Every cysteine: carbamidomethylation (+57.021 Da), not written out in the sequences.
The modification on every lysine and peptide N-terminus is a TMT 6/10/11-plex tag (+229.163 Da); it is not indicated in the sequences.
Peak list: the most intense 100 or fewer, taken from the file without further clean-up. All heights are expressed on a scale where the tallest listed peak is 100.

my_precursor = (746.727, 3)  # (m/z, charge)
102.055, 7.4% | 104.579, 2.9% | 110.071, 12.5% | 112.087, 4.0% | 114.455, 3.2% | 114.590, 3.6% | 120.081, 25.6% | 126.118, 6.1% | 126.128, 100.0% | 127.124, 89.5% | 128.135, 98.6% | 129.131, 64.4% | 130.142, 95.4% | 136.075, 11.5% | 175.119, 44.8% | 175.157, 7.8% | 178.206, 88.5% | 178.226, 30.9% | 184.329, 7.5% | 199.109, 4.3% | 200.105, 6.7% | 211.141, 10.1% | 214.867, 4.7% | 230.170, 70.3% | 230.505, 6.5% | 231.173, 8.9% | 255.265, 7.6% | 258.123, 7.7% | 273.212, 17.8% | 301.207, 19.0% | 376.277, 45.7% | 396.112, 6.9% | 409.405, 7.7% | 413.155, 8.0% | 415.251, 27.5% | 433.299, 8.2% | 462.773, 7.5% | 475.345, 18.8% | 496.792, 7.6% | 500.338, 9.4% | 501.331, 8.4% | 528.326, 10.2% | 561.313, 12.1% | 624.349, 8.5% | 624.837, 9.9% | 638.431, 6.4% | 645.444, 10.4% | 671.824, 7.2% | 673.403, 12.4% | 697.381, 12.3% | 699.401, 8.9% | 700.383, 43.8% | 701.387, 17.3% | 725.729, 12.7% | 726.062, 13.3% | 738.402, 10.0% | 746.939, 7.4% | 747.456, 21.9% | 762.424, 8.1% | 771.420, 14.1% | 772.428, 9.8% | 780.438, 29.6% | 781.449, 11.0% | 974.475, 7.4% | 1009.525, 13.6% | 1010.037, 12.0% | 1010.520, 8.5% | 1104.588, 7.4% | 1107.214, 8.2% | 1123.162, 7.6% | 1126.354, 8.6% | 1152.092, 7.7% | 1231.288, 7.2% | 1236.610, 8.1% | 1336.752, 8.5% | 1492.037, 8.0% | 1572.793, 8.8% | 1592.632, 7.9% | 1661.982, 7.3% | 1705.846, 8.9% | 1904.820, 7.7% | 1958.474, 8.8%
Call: ANIGDAQAM[Oxidation]GQRPITFFR
Confidence in the match: 0.90
Modifications: oxidation on M9 | Molecular formula: C95[13C]4H157N28[15N]O28S | Calculated mass: 2237.1578 Da | Explained intensity: 56% | Cleavages seen: 7 of 17 | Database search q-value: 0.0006 | Protein: Alanine aminotransferase 1 (Gpt, Q8QZR5) | Residues the ladder does not order: I3-D5, Q7-M9, G10-R12, P13-F17
Matched peaks: 175.119 = y1; 780.438 = y6; 561.313 = y9^2; 301.207 = b1; 415.251 = b2; 700.383 = b5; 771.420 = b6; 762.424 = y6-H2O; 1104.588 = y9-NH3; 273.212 = a1; 500.338 = a3; 112.087 = imm(R-NH3); 120.081 = imm(F); 230.170 = tag ion; 126.118 = reporter; 126.128 = reporter; 127.124 = reporter; 128.135 = reporter; 129.131 = reporter; 130.142 = reporter; 231.173 = tag ion+i; 701.387 = b5+i; 772.428 = b6+i

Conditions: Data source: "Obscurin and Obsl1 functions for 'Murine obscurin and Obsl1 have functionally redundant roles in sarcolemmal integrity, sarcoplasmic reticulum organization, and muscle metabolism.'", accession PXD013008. Biological source: Mus musculus. Conditions of this sample: run type: fraction series; material: tibialis anterior muscle. The protease here was trypsin. MS instrument: LTQ Orbitrap Elite | fragmentation: HCD.